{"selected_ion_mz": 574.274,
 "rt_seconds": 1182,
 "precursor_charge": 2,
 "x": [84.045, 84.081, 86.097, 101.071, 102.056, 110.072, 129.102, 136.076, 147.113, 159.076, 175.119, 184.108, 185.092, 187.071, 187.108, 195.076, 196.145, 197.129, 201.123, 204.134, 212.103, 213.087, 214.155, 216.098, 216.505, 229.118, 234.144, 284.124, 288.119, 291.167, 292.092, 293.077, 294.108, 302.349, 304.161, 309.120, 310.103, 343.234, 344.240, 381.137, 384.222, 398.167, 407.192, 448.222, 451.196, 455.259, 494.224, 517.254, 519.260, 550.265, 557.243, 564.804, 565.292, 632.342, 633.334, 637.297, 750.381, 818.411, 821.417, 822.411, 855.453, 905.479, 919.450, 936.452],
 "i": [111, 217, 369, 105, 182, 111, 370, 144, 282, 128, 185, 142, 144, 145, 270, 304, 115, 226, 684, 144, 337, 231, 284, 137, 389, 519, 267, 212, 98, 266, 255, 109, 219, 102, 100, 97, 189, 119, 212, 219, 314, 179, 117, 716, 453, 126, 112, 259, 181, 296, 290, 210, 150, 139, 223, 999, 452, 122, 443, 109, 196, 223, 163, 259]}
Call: NPDALSVC[Carbamidomethyl]SGK
Probability correct: 99%
Modified residues: carbamidomethylation on C8 | Theoretical neutral mass: 1146.5339 Da | Matched intensity: 44% | Observed mass: 1146.533 Da | Order taken from the database: none
Identified fragments:
- 637.297: y6+
- 451.196: y4+
- 750.381: y7+
- 821.417: y8+
- 129.102: y1-H2O+
- 86.097: imm L/I
- 212.103: b2+
- 195.076: b2-NH3+
- 550.265: y5+
- 147.113: y1+
- 187.108: y2-NH3+
- 291.167: y3+
- 517.254: y10++
- 936.452: y9+
- 381.137: b4-NH3+
- 84.081: imm K-NH3
- 284.124: internal-PDA
- 310.103: b3-NH3+
- 398.167: b4+
- 204.134: y2+
- 184.108: a2+
- 494.224: b5-NH3+
- 309.120: b3-H2O+
Probably mixed in: VETGELAPGM[Oxidation]K (2+), giving b2+ 229.118, y4+ 448.222, y5+ 519.260, y6+ 632.342, y8+ 818.411, y9+ 919.450

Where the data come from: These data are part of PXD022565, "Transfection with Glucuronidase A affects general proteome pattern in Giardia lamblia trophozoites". The sample derives from Giardia duodenalis assemblage B. Sample details: strain: WBC6; material: trophozoites; genotype: wild type (untransfected); medium: modified TYI-S-33. The digesting enzyme was trypsin. Acquisition: HCD on Q Exactive HF.